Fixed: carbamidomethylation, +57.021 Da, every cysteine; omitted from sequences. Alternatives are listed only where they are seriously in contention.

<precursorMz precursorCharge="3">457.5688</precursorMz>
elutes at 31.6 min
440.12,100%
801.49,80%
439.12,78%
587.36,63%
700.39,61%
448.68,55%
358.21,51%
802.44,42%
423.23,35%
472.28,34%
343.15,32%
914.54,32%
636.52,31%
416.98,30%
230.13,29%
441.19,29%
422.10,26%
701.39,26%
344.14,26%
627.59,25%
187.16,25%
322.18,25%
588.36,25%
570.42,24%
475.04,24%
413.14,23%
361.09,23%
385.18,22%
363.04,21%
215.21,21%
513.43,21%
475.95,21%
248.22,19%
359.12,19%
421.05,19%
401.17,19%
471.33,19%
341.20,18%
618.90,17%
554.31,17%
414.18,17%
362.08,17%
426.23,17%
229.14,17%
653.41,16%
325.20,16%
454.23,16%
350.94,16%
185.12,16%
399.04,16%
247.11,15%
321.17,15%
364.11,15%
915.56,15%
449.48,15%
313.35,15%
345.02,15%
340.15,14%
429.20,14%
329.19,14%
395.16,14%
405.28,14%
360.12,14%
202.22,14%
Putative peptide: VN[+0.9840]NQLTLDSHTK, probability 0.90; or VNN[+0.9840]QLTLDSHTK, probability 0.05
Theoretical neutral mass: 1369.6838 Da
Precursor mass error: +0.6 ppm
Matched intensity: 33%
Backbone bonds with an ion: 10 of 11
Order not fixed by the main ion series: T11-K12
Peak identities (top candidate):
248.22: y2+
385.18: y3+
472.28: y4+
587.36: y5+
700.39: y6+
350.94: y6++
801.49: y7+
401.17: y7++
914.54: y8+
636.52: y11++
215.21: b2+
329.19: b3+
653.41: b6-H2O+
187.16: a2+
588.36: y5+ iso1
701.39: y6+ iso1
802.44: y7+ iso1
915.56: y8+ iso1

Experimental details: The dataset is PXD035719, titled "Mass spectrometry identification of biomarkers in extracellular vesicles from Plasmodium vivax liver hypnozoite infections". Plasma EVs isolated by size-exclusion chromatography, digested with PreOmics kit, analysed on EASY-nLC 1200 with Orbitrap Fusion Lumos, DDA, 90 min gradient. The sample: material: plasma extracellular vesicles. Enzyme: trypsin. For these measurements the instrument was Orbitrap Fusion Lumos and fragmentation was done by HCD. Fragment m/z values are accurate only to about 0.5.